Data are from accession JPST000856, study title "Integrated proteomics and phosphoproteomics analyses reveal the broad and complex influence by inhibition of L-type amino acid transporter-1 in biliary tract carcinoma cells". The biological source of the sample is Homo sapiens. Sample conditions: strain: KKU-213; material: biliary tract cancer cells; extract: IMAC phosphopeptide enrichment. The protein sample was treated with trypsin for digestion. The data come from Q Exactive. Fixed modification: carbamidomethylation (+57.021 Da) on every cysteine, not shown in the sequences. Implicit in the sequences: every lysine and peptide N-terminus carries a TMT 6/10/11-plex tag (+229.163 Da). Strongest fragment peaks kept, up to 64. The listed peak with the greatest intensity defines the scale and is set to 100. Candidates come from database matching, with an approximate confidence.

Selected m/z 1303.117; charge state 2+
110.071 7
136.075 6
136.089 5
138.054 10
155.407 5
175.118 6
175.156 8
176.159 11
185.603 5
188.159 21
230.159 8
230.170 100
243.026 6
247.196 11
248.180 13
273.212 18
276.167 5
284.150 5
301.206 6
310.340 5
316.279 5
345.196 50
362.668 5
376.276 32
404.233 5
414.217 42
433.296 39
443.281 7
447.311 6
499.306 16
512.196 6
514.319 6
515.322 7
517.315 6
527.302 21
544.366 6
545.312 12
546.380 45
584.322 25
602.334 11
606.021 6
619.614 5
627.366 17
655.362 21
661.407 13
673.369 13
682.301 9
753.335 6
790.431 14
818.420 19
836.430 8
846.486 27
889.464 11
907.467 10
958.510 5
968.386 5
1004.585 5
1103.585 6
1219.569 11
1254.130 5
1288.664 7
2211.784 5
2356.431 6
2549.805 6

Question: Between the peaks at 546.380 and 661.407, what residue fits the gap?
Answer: Gap 115.027: aspartate (D), residue mass 115.027.

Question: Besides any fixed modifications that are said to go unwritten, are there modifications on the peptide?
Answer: Yes. Modification(s): phosphorylation on S2.

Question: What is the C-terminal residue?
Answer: Lysine [K].

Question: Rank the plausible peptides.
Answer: DS[Phospho]LGAYASQDANEQGQDLGK - 99%

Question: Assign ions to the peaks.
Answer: 136.075 immonium Y | 230.170 intact tag | 345.196 b1 | 376.276 y1 | 414.217 b2-H3PO4 | 433.296 y2 | 512.196 b2 | 527.302 b3-H3PO4 | 546.380 y3 | 584.322 b4-H3PO4 | 655.362 b5-H3PO4 | 661.407 y4 | 682.301 b4 | 753.335 b5 | 818.420 b6-H3PO4 | 846.486 y6 | 889.464 b7-H3PO4 | 1103.585 y8 | 1219.569 b10-H3PO4 | 1254.130 prec-H3PO4^2+ | 1288.664 y10

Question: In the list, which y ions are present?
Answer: y1, y2, y3, y4, y6, y8 and y10.

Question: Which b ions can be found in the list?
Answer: b1, b2, b4 and b5.